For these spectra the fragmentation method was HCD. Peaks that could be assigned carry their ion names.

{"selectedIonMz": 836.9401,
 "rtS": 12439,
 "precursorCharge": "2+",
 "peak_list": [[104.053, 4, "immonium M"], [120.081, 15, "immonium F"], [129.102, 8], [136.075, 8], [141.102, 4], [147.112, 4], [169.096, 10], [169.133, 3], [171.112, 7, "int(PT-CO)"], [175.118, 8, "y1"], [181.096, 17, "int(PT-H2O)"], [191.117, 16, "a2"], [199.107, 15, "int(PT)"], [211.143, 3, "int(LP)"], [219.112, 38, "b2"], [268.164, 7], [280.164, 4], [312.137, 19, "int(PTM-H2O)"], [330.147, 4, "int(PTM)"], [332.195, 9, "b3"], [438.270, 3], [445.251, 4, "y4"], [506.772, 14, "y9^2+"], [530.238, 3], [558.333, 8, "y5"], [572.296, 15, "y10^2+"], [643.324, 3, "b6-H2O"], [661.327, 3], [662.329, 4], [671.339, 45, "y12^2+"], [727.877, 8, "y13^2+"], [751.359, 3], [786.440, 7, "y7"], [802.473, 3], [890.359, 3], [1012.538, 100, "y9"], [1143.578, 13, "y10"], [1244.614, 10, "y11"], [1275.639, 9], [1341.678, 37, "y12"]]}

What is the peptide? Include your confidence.
AFLPTMPEDLLAQAR (prob. 99%)

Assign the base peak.
That's y9 at m/z 1012.538, in other words the last 9 residues (PEDLLAQAR), charge 1+.